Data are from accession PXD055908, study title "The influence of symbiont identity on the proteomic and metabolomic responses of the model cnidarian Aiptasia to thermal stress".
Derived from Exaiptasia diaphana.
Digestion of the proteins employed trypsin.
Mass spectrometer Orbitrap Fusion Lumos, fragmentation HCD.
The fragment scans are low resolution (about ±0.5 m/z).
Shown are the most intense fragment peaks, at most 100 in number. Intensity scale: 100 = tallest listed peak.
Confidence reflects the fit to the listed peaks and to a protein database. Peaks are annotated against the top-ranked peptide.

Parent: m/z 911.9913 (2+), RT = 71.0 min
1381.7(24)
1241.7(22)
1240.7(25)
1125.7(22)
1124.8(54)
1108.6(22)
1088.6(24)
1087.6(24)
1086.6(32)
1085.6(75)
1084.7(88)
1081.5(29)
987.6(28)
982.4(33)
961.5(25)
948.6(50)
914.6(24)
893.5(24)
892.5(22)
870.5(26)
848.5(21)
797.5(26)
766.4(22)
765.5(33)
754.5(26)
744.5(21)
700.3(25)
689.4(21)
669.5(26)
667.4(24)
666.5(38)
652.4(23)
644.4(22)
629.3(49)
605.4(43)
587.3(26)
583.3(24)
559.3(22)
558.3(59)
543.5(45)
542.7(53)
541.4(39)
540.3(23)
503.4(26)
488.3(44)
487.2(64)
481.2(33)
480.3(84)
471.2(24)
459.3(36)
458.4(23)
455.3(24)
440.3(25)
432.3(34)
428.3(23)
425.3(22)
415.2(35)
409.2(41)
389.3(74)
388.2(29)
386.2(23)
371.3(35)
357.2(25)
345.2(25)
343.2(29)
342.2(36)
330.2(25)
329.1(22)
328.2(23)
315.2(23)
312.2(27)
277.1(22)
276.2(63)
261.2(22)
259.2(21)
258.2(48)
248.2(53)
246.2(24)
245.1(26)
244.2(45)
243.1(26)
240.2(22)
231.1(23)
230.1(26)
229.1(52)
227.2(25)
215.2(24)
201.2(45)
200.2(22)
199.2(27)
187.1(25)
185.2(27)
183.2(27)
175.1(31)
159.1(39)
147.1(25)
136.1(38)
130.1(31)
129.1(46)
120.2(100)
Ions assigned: 147.1 [y1] | 605.4 [y5] | 848.5 [y7] | 961.5 [y8] | 1108.6 [y9] | 129.1 [b1] | 276.2 [b2] | 389.3 [b3] | 587.3 [b5] | 258.2 [b2-H2O] | 371.3 [b3-H2O] | 248.2 [y2 or a2] | 120.2 [immonium F]
Proposed peptide: [Carbamidomethyl]-AFLVVQFLDQPM[Oxidation]LTK [strong, 85%]
Calculated monoisotopic mass: 1821.9699 Da; Error: -1.0 ppm; Cleavages seen: 9 of 14; Precursor neutral mass: 1821.968 Da